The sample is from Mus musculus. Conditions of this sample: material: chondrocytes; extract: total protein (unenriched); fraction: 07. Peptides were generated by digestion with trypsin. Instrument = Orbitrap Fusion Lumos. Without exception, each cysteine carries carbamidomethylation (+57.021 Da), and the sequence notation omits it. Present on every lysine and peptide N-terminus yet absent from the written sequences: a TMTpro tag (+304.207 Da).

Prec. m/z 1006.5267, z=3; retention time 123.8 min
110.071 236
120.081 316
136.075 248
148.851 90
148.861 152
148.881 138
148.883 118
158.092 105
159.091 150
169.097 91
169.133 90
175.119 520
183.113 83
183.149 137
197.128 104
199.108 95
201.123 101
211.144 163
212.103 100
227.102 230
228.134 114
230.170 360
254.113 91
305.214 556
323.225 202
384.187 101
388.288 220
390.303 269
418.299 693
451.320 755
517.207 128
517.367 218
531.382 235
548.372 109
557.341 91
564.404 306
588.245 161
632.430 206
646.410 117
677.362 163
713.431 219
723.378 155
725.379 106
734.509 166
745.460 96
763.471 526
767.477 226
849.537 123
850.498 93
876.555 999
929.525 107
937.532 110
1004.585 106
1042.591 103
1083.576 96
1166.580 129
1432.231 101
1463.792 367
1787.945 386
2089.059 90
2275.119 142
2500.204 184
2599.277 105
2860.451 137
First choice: IVPEGEWDQFMESLREPLPATLR, probability 0.90
PTMs: only the fixed ones | Chemical formula: C130[13C]7H214N32[15N]2O40S | Calculated monoisotopic mass: 3016.5653 Da | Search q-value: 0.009 | Protein's organism: Mus musculus | Observed mass: 3016.558 Da | Order not fixed by the main ion series: P3-E4, G5-E6, W7-D8, Q9-E16, P17-L18, P19-L22
Ion assignments: y1 at 175.119, y5 at 557.341, y7 at 767.477, y15 at 1787.945, y17 at 2089.059, y19 at 2275.119, b1 at 418.299, b2 at 517.367, b6 at 929.525, y1-NH3 at 158.092, a1 at 390.303, immonium F at 120.081, immonium W at 159.091, intact tag at 305.214